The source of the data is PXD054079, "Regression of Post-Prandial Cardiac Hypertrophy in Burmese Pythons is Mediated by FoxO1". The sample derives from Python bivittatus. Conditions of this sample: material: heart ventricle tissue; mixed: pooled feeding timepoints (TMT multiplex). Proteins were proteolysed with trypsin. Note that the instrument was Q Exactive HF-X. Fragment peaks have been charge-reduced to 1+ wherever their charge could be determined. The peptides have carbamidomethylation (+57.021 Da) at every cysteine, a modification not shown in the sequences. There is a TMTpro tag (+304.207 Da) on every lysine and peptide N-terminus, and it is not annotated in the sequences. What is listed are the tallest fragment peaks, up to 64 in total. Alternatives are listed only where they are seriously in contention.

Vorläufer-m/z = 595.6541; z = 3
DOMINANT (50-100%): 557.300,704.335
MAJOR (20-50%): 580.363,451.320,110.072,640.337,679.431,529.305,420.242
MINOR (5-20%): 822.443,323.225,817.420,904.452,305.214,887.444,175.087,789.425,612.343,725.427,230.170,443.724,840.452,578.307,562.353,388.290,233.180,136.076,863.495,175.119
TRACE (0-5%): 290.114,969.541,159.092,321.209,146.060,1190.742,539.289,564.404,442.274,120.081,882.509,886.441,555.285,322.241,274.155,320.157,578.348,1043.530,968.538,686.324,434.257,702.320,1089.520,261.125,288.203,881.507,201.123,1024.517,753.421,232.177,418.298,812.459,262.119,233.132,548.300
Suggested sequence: DHM(+15.99)ISW(+15.99)VEK (probable, 90%)
Calculated monoisotopic mass: 1783.9424 Da
Explained intensity: 72%
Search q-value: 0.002
Protein match: ATP synthase subunit b (ATP5PB, A0A9F2KV11)
Residues: 215-223
Organism: Python bivittatus
Neutral mass: 1783.940 Da
Stretches of unproven order: none
Fragment assignments:
y1 451.320
y2 580.363
y3 679.431
y4 881.507
y5 968.538
b1 420.242
b2 557.300
b3 704.335
b4 817.420
b5 904.452
y2-H2O 562.353
y4-H2O 863.495
b2-H2O 539.289
b3-CH4SO 640.337
b3-H2O 686.324
b4-CH4SO 753.421
b5-CH4SO 840.452
b5-H2O 886.441
b5-H2O++ 443.724
a2 529.305
a4 789.425
IS internal 201.123
M(+15.99)I-CO internal 233.132
M(+15.99)I internal 261.125
SW(+15.99)-CO internal 262.119
SW(+15.99) internal 290.114
Imm-H 110.072
Imm-W 159.092
whole tag 305.214